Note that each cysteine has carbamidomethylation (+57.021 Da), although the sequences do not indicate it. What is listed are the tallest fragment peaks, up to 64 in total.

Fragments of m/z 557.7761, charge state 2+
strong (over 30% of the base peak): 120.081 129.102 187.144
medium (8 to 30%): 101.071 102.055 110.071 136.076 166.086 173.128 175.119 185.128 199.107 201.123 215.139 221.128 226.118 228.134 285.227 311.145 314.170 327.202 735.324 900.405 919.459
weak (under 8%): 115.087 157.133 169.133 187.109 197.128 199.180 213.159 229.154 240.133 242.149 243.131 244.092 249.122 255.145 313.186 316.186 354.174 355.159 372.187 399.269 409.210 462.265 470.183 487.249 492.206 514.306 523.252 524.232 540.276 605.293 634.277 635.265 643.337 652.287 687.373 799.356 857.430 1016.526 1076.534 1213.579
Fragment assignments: y1 (166.086), y3 (409.210), y4 (524.232), y5 (652.287), y6 (799.356), y7 (900.405), b2 (215.139), b3 (316.186), y5-H2O (634.277), y5-NH3 (635.265), b2-H2O (197.128), a2 (187.144), internal QDK (372.187), internal TFQD (492.206), imm(Q) (101.071), imm(F) (120.081)
Candidate: TITFQDKDF [confident, 99%]
Molecular formula: C51H75N11O17 | Monoisotopic mass: 1113.5342 Da | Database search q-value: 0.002 | Species: Mus musculus | Measured neutral mass: 1113.538 Da

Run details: Species sampled: Mus musculus. Peptides analyzed as is, no protease digest. Instrument: Q Exactive.